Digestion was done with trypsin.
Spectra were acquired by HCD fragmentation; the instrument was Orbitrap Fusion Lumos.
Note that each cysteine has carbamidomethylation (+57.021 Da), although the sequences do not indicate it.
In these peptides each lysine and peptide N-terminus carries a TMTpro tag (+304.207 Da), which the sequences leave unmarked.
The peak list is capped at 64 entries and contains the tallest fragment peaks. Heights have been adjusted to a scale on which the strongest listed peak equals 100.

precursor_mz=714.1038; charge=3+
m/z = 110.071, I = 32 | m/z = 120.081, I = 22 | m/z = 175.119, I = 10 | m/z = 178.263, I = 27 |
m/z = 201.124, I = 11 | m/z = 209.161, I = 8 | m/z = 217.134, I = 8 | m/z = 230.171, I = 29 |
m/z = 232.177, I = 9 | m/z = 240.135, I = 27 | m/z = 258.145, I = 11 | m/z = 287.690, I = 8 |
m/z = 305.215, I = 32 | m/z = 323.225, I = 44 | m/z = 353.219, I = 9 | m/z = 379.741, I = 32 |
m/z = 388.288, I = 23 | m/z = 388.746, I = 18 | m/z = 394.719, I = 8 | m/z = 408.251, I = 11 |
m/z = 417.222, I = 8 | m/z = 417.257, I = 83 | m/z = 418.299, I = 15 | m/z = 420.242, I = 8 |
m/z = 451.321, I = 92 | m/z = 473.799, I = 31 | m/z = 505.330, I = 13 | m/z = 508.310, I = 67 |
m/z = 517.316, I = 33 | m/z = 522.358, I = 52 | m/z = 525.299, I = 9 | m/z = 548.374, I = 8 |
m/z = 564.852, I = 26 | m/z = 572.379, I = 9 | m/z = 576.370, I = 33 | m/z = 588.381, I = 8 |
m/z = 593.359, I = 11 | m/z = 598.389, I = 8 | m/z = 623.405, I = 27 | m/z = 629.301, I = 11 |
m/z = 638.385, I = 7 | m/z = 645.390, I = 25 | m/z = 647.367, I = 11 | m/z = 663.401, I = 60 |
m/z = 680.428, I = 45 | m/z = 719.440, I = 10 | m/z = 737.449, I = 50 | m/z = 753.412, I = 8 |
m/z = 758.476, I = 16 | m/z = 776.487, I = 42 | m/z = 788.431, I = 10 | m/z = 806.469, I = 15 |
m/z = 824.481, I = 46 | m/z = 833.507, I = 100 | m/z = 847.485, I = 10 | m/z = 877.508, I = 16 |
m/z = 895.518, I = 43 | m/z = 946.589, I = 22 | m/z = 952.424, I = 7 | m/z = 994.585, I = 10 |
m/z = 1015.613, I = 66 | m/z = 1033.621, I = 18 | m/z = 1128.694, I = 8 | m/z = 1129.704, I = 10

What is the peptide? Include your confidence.
  SLASLGLSLVASGGTAK (prob. 98%)

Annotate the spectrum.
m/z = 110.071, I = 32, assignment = ? | m/z = 120.081, I = 22, assignment = ? | m/z = 175.119, I = 10, assignment = ? | m/z = 178.263, I = 27, assignment = ? |
m/z = 201.124, I = 11, assignment = SL internal | m/z = 209.161, I = 8, assignment = ? | m/z = 217.134, I = 8, assignment = ? | m/z = 230.171, I = 29, assignment = ? |
m/z = 232.177, I = 9, assignment = ? | m/z = 240.135, I = 27, assignment = SLG-H2O internal | m/z = 258.145, I = 11, assignment = SLG internal | m/z = 287.690, I = 8, assignment = ? |
m/z = 305.215, I = 32, assignment = whole tag | m/z = 323.225, I = 44, assignment = ? | m/z = 353.219, I = 9, assignment = ? | m/z = 379.741, I = 32, assignment = ? |
m/z = 388.288, I = 23, assignment = ? | m/z = 388.746, I = 18, assignment = ? | m/z = 394.719, I = 8, assignment = ? | m/z = 408.251, I = 11, assignment = ? |
m/z = 417.222, I = 8, assignment = ? | m/z = 417.257, I = 83, assignment = ? | m/z = 418.299, I = 15, assignment = ? | m/z = 420.242, I = 8, assignment = ? |
m/z = 451.321, I = 92, assignment = y1 | m/z = 473.799, I = 31, assignment = ? | m/z = 505.330, I = 13, assignment = b2 | m/z = 508.310, I = 67, assignment = ? |
m/z = 517.316, I = 33, assignment = ? | m/z = 522.358, I = 52, assignment = y2 | m/z = 525.299, I = 9, assignment = ? | m/z = 548.374, I = 8, assignment = a3 |
m/z = 564.852, I = 26, assignment = ? | m/z = 572.379, I = 9, assignment = ? | m/z = 576.370, I = 33, assignment = b3 | m/z = 588.381, I = 8, assignment = ? |
m/z = 593.359, I = 11, assignment = ? | m/z = 598.389, I = 8, assignment = ? | m/z = 623.405, I = 27, assignment = y3 | m/z = 629.301, I = 11, assignment = ? |
m/z = 638.385, I = 7, assignment = ? | m/z = 645.390, I = 25, assignment = b4-H2O | m/z = 647.367, I = 11, assignment = ? | m/z = 663.401, I = 60, assignment = b4 |
m/z = 680.428, I = 45, assignment = y4 | m/z = 719.440, I = 10, assignment = y5-H2O | m/z = 737.449, I = 50, assignment = y5 | m/z = 753.412, I = 8, assignment = ? |
m/z = 758.476, I = 16, assignment = b5-H2O | m/z = 776.487, I = 42, assignment = b5 | m/z = 788.431, I = 10, assignment = ? | m/z = 806.469, I = 15, assignment = y6-H2O |
m/z = 824.481, I = 46, assignment = y6 | m/z = 833.507, I = 100, assignment = b6 | m/z = 847.485, I = 10, assignment = ? | m/z = 877.508, I = 16, assignment = y7-H2O |
m/z = 895.518, I = 43, assignment = y7 | m/z = 946.589, I = 22, assignment = b7 | m/z = 952.424, I = 7, assignment = ? | m/z = 994.585, I = 10, assignment = y8 |
m/z = 1015.613, I = 66, assignment = b8-H2O | m/z = 1033.621, I = 18, assignment = b8 | m/z = 1128.694, I = 8, assignment = b9-H2O | m/z = 1129.704, I = 10, assignment = b9-H2O isotope